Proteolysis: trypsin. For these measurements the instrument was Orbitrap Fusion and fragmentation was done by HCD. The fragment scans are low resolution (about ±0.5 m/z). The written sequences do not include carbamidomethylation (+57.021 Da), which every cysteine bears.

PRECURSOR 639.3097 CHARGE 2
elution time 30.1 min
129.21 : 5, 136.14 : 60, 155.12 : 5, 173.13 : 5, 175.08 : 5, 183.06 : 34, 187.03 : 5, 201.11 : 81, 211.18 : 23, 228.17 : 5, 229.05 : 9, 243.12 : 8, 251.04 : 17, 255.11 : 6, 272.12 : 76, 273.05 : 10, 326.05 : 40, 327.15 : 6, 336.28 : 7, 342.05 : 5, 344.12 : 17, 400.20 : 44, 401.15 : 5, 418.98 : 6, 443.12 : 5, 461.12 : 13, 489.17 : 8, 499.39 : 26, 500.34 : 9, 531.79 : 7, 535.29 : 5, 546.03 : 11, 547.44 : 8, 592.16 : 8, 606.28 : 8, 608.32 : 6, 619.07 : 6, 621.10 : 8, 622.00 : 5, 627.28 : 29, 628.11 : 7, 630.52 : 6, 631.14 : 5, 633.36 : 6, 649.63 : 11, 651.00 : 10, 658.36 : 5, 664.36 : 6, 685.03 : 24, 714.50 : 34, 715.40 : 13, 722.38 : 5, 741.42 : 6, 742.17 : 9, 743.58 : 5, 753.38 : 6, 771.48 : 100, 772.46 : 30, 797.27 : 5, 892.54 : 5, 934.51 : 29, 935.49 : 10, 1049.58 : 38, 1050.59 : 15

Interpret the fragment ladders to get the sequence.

The neutral mass of the precursor (m/z 639.3097, 2+) is 1276.605 Da.

Reading the y ions from the C-terminus, with water plus a proton (19.018) as the start:
y1 175.08: +156.06 = R
y2 272.12: +97.04 = P
y3 400.20: +128.08 = K/Q
y4 499.39: +99.19 = V
y5 627.28: +127.89 = K/Q
y6 714.50: +87.22 = S
y7 771.48: +56.98 = G
y8 934.51: +163.03 = Y
y9 1049.58: +115.07 = D
What remains between the final y ion and the whole peptide (MH+)? 228.03 = a gap consistent with D + L/I, or E + V, or M + P, or N + N

The b-ion series, read from the N-terminus, with a start of 1.007 (one proton):
b2 229.05: +228.04 = a gap consistent with D + L/I, or E + V, or M + P, or N + N
b3 344.12: +115.07 = D

These steps get as far as [228.04]DYGS(K/Q)V(K/Q)PR, leaving the gaps open.

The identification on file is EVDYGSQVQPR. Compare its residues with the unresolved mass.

228.04: EV, 228.111 by calculation
Total: 1276.605 Da calculated, 1276.605 Da from the precursor.

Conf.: very high, 99%
Assigned peaks: imm. Y 136.14, y(1)+ 175.08, a(2)+ 201.11, b(2)-H2O+ 211.18, b(2)+ 229.05, y(2)-NH3+ 255.11, y(2)+ 272.12, b(3)-H2O+ 326.05, b(3)+ 344.12, y(3)+ 400.20, y(3)+ M+1 401.15, b(4)-H2O+ 489.17, y(4)+ 499.39, y(4)+ M+1 500.34, y(5)+ 627.28, y(5)+ M+1 628.11, b(6)-H2O+ 633.36, y(6)+ 714.50, y(6)+ M+1 715.40, y(7)-H2O+ 753.38, y(7)+ 771.48, y(7)+ M+1 772.46, y(8)+ 934.51, y(8)+ M+1 935.49, y(9)+ 1049.58, y(9)+ M+1 1050.59